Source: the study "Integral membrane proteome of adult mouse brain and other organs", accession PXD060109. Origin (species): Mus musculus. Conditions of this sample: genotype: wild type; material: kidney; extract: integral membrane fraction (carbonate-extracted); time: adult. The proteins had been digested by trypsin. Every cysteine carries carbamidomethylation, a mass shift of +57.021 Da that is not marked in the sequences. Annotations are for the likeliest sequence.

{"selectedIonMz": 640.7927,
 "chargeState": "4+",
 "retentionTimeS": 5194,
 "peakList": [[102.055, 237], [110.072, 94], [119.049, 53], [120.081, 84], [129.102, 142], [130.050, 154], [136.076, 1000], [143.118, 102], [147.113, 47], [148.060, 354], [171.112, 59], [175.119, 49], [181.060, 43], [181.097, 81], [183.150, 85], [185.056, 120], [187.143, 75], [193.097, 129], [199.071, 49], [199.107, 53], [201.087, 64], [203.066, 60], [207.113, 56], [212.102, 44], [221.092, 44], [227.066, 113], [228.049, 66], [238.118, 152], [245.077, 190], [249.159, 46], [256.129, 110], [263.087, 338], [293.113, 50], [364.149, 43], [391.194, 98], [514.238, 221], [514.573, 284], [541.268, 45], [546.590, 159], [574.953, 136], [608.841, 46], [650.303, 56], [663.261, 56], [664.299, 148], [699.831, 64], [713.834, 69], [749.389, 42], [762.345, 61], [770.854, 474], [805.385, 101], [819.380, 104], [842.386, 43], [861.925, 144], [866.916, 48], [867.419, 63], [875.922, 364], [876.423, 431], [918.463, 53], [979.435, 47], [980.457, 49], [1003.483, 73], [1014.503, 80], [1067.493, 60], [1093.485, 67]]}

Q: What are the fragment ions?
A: 136.076: imm(Y) | 770.854: b14²⁺ | 876.423: b16²⁺ isotope | 875.922: b16²⁺ | 148.060: y1 | 263.087: y2 | 514.573: b14³⁺ isotope | 102.055: imm(E) | 514.238: b14³⁺ | 245.077: y2-H2O | 546.590: b15³⁺ | 130.050: y1-H2O | 238.118: int(PTG-H2O) | 664.299: b12²⁺ | 193.097: int(GY-CO) | 256.129: int(PTG) | 819.380: b15²⁺ | 110.072: imm(H) | 120.081: imm(F) | 181.097: int(PT-H2O) | 1003.483: b19²⁺ | 713.834: b13²⁺ | 1093.485: b10 | 867.419: b16-H2O²⁺ isotope | 762.345: b14-NH3²⁺ | 171.112: int(PT-CO) | 663.261: int(PTGYED) | 199.107: int(PT) | 293.113: int(YE) | 866.916: b16-H2O²⁺ | 979.435: b9 | 221.092: int(GY) | 212.102: int(NP)

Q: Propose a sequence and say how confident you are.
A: GDGNHTLFHNPHVNPLPTGYEDE (confidence 99%)

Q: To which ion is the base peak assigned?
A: mz=136.076; ion=imm(Y); description=the immonium ion of tyrosine